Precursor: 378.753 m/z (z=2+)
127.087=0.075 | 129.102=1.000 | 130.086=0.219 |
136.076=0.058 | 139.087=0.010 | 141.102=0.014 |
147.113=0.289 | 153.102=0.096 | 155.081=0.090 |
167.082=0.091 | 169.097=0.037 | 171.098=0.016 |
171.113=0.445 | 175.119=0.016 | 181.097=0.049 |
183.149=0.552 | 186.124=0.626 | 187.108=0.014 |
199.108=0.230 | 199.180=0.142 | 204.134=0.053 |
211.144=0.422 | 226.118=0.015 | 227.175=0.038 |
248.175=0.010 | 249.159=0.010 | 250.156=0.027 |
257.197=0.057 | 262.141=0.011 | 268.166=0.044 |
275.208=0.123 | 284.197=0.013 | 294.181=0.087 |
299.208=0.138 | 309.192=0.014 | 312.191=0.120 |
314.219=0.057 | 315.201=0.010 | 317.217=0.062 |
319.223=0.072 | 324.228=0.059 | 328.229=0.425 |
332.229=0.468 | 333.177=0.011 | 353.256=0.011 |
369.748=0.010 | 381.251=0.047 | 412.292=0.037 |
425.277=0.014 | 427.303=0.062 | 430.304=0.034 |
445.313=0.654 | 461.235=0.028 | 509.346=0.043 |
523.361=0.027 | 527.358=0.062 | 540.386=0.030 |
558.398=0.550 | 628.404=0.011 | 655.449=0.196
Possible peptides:
  TPLIGKK - confident, 99%
Formula: C35H65N9O9
Intensity explained: 87%
Backbone bonds with an ion: 6 of 6
From protein: Conserved domain protein (TDE_2369, Q73K53)
Residues: 137-143
Organism: Treponema denticola
Neutral mass: 755.491 Da
Residues the ladder does not order: none
Assigned peaks: 129.102 y1-H2O, 445.313 y4, 186.124 int. GK, 183.149 int. PL-CO, 558.398 y5, 332.229 y3, 171.113 a2, 328.229 y6++, 211.144 int. PL, 147.113 y1, 199.108 b2, 130.086 y1-NH3, 655.449 y6, 199.180 int. LI-CO, 299.208 int. IGK, 275.208 y2, 312.191 b3, 294.181 b3-H2O, 427.303 y4-H2O, 324.228 int. PLI, 257.197 y2-H2O, 314.219 y3-H2O, 181.097 b2-H2O, 381.251 int. PLIG, 509.346 int. PLIGK, 227.175 int. LI, 412.292 int. LIGK, 425.277 b4, 284.197 a3, 315.201 y3-NH3, 369.748 prec-H2O++

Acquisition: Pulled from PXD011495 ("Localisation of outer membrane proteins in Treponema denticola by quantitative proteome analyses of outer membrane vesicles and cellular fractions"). Taxonomy: Treponema denticola ATCC 35405. Sample conditions: strain: ATCC 35405. The peptides result from digestion with trypsin. What were the spectra measured on? Q Exactive.